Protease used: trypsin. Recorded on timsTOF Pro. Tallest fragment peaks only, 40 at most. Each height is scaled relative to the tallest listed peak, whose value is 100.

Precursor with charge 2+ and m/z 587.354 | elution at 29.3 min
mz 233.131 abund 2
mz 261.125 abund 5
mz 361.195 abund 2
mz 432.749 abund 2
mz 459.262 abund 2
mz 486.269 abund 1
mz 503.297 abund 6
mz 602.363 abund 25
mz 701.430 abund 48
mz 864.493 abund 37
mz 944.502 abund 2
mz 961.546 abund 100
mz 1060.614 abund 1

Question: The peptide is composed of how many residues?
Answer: 10 residues in total.

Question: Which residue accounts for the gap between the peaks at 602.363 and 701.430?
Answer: With a residue mass of 99.068, valine (V) matches the gap of 99.067.

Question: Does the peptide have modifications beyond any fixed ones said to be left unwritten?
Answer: None to report.

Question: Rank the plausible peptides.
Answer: LVPYVVNTLR (99%)

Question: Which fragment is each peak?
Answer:
mz,ion
503.30,y4
602.36,y5
701.43,y6
864.49,y7
432.75,y7^2
961.55,y8
1060.61,y9
486.27,y4-NH3
261.13,int(PY)
459.26,int(VPYV)